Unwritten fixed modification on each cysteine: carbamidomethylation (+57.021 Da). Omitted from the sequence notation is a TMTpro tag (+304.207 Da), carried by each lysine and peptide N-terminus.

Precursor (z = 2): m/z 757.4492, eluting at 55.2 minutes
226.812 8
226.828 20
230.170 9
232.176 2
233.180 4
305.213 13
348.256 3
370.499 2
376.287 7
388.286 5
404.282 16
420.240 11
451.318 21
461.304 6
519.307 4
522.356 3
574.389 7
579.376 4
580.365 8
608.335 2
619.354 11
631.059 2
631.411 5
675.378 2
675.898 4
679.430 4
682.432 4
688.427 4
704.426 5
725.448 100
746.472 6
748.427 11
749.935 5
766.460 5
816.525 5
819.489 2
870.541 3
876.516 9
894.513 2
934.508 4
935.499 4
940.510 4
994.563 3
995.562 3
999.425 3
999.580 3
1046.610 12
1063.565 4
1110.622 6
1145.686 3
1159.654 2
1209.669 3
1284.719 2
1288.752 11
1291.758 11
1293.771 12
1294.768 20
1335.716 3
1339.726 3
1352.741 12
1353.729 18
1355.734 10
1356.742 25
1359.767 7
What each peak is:
mz,ion
451.318,y1 +K
580.365,y2 +E
679.430,y3 +V
940.510,y6 +GGM(ox)
1110.622,y8 +GL
404.282,b1 +V
461.304,b2 +G
574.389,b3 +L
631.411,b4 +G
688.427,b5 +G
1063.565,b8 +M(ox)VE
819.489,y5-64
876.516,y6-64
1046.610,y8-64
870.541,b7-64
999.580,b8-64
376.287,a1
725.448,precursor-64^2
305.213,whole tag
Best candidate: VGLGGM(ox)VEK, 99%
Molecular formula: C54[13C]14H118N12[15N]4O19S
Theoretical neutral mass: 1512.8831 Da
Bonds covered: 8 of 8
From protein: Glutamate-1-semialdehyde 2,1-aminomutase (hemL, Q6MHT9)
Location: 247-255
Protein's organism: Bdellovibrio bacteriovorus
Precursor neutral mass: 1512.884 Da
Stretches of unproven order: none

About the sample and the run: The sample originates from Bdellovibrio bacteriovorus HD100. The peptides come from proteins digested with trypsin. The mass spectrometer used for acquisition was Orbitrap Fusion Lumos.